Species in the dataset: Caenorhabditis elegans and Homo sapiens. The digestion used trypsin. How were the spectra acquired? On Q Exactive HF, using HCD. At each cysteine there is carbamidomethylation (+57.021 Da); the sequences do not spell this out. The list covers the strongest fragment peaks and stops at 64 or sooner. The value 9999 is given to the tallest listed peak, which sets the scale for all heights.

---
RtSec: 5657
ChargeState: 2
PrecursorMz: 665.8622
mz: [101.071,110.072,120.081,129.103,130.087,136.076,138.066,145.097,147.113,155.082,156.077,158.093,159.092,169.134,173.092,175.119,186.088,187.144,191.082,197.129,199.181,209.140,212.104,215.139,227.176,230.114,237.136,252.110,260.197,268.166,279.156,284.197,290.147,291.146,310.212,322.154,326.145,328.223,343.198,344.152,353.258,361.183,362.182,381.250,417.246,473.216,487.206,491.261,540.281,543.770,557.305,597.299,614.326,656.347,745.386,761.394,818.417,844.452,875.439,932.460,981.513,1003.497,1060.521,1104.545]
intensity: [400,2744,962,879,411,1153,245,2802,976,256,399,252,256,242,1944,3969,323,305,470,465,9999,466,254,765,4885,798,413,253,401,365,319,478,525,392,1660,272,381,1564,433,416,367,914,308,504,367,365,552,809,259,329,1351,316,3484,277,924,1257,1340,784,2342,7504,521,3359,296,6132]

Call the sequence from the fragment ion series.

A precursor at m/z 665.8622 with charge 2+ means a neutral mass of 1329.710 Da.

The y ions, taken from the C-terminus, build up from water plus a proton (19.018):
y1 175.119: +156.101 = R
y2 290.147: +115.028 = D
y3 361.183: +71.036 = A
y5 557.305: +196.122 = maybe P + V; order not shown
y6 614.326: +57.021 = G
y7 761.394: +147.068 = F
y8 818.417: +57.023 = G
y9 875.439: +57.022 = G
y10 932.460: +57.021 = G
y11 1003.497: +71.037 = A
y12 1104.545: +101.048 = T
From the end of the y ladder to the whole peptide (MH+): 226.17 = a gap consistent with L/I + L/I

b series, N-terminal residue first, counted from a proton (1.007):
b2 227.176: +226.169 = a gap consistent with L/I + L/I
b3 328.223: +101.047 = T

So far the sequence reads [226.169 Da]TAGGGFG[196.122 Da]ADR, with masses in place of the unread parts.

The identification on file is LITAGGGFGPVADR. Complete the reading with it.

LI weighs 226.168, for the gap of 226.169.
PV weighs 196.121, for the gap of 196.122.
The peptide's calculated mass is 1329.704 Da.

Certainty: almost certain
Annotated peaks: immonium F at 120.081 | internal TA-CO at 145.097 | internal GP at 155.082 | y1-NH3+ at 158.093 | internal PV-CO at 169.134 | internal TA at 173.092 | y1+ at 175.119 | internal AGG at 186.088 | internal IT-CO at 187.144 | internal PV at 197.129 | a2+ at 199.181 | internal TAG-H2O at 212.104 | internal IT at 215.139 | b2+ at 227.176 | internal TAG at 230.114 | internal PVA at 268.166 | y2+ at 290.147 | b3-H2O+ at 310.212 | b3+ at 328.223 | internal ITAG at 343.198 | y3+ at 361.183 | b4-H2O+ at 381.250 | y5-NH3+ at 540.281 | y12-H2O++ at 543.770 | y5+ at 557.305 | y6-NH3+ at 597.299 | y6+ at 614.326 | y7+ at 761.394 | y8+ at 818.417 | y9+ at 875.439 | y10+ at 932.460 | y11+ at 1003.497 | y12+ at 1104.545